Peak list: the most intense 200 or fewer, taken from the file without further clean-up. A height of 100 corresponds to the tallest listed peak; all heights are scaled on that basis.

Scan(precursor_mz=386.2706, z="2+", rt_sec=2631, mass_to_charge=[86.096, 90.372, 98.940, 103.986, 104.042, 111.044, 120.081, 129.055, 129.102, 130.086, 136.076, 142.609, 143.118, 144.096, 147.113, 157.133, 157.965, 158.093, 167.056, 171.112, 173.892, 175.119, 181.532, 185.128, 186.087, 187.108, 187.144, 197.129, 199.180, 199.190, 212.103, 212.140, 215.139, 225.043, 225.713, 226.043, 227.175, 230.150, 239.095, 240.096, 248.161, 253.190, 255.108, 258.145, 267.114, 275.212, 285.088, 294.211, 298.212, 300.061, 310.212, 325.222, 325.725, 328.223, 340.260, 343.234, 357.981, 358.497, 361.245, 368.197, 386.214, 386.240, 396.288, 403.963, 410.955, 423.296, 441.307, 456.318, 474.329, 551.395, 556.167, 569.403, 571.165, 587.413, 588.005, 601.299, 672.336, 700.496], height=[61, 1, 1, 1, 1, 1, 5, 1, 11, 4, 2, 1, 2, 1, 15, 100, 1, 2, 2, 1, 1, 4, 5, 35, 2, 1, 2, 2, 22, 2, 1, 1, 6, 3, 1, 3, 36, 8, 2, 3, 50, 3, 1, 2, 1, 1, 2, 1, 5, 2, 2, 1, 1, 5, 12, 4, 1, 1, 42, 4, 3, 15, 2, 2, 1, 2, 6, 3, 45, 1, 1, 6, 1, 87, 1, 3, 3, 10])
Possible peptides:
  ALLLLTK - weak
  AILILTK - weak
Leucine and isoleucine cannot be told apart here.
Explained peaks under the best match:
- 147.113: y1
- 248.161: y2
- 361.245: y3
- 474.329: y4
- 587.413: y5
- 294.211: y5(2+)
- 700.496: y6
- 185.128: b2
- 298.212: b3
- 129.102: y1-18
- 130.086: y1-17
- 230.150: y2-18
- 343.234: y3-18
- 456.318: y4-18
- 569.403: y5-18
- 157.133: a2
- 187.144: int(LT-28)
- 197.129: int(LT-18)
- 199.180: int(LL-28)
- 215.139: int(LT)
- 227.175: int(LL)
- 310.212: int(LLT-18)
- 328.223: int(LLT)
- 340.260: int(LLL)
- 441.307: int(LLLT)
- 86.096: immonium L/I

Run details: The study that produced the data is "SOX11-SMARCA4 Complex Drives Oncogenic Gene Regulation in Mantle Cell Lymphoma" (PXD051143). The sample analysed here came from Homo sapiens. Sample details: strain: JVM2; material: nuclear protein extract; genotype: BioID2 only (control); treatment: doxycycline 0.1 ug/mL and biotin 50 uM; time: 24 h; extract: streptavidin pull-down of biotinylated proteins. The digest was prepared with trypsin. MS/MS on Orbitrap Fusion Lumos, fragmentation by HCD.